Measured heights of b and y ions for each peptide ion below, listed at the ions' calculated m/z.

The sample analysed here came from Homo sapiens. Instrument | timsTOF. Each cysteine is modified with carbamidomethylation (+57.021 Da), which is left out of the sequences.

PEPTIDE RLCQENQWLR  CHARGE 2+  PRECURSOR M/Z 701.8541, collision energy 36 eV
> [558.282:50] b4
> [687.324:100] b5
> [801.367:51] b6
> [845.426:60] y6
> [929.426:52] b7
> [973.485:50] y7
> [1115.505:70] b8
> [1133.516:39] y8
> [1246.600:51] y9

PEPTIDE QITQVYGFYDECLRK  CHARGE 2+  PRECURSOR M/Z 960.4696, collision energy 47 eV
> [242.150:43] b2
> [303.214:25] y2
> [343.198:58] b3
> [416.298:35] y3
> [471.256:69] b4
> [570.325:100] b5
> [576.329:16] y4
> [705.371:47] y5
> [733.388:7] b6
> [790.409:36] b7
> [820.398:28] y6
> [937.478:24] b8
> [983.461:30] y7
> [1100.541:7] b9
> [1130.530:5] y8
> [1187.551:82] y9
> [1215.568:12] b10
> [1344.611:7] b11
> [1350.615:36] y10
> [1449.683:8] y11
> [1577.742:11] y12
> [1678.789:11] y13

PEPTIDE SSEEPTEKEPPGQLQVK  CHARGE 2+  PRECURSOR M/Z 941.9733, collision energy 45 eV
> [433.157:100] b4
> [866.509:36] y8
> [888.395:89] b8
> [1017.437:40] b9
> [1123.647:67] y10
> [1450.790:51] y13

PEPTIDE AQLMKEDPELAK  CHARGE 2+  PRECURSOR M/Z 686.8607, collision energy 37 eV
> [200.103:35] b2
> [218.150:16] y2
> [313.187:57] b3
> [331.234:27] y3
> [444.228:37] b4
> [460.277:34] y4
> [557.329:100] y5
> [572.323:12] b5
> [672.356:31] y6
> [701.365:55] b6
> [801.399:46] y7
> [816.392:60] b7
> [929.494:20] y8
> [1042.487:19] b9
> [1060.534:40] y9
> [1155.571:34] b10
> [1173.618:5] y10

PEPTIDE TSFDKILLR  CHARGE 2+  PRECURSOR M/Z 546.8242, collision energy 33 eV
> [288.203:49] y2
> [401.287:61] y3
> [514.371:35] y4
> [579.277:100] b5
> [692.361:72] b6
> [805.445:47] b7

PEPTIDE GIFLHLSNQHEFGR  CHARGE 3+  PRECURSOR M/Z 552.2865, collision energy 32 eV
> [318.181:21] b3
> [323.159:38] y5 2+
> [379.209:55] y3
> [487.726:50] y8 2+
> [508.251:34] y4
> [544.268:33] y9 2+
> [568.324:45] b5
> [574.304:22] b10 2+
> [612.797:100] y10 2+
> [638.825:29] b11 2+
> [645.310:22] y5
> [669.339:57] y11 2+
> [681.408:25] b6
> [712.359:10] b12 2+
> [742.873:29] y12 2+
> [773.369:19] y6
> [882.483:3] b8
> [887.412:16] y7
> [974.444:36] y8
> [1010.542:4] b9
> [1087.528:17] y9

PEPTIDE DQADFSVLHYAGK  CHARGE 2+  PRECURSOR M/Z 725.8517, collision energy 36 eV
> [244.093:59] b2
> [275.171:36] y3
> [315.130:66] b3
> [430.157:50] b4
> [438.235:62] y4
> [575.294:100] y5
> [577.225:30] b5
> [688.378:45] y6
> [763.326:44] b7
> [787.446:70] y7
> [874.478:84] y8
> [1013.469:40] b9
> [1021.547:51] y9
> [1136.573:30] y10
> [1176.532:16] b10
> [1207.611:69] y11
> [1247.569:40] b11

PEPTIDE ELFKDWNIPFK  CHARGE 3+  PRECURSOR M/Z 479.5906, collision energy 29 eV
> [294.181:46] y2
> [390.202:17] b3
> [391.234:87] y3
> [504.318:100] y4
> [524.285:58] y8 2+
> [597.819:40] y9 2+
> [618.361:49] y5
> [633.324:49] b5
> [804.440:55] y6
> [919.467:57] y7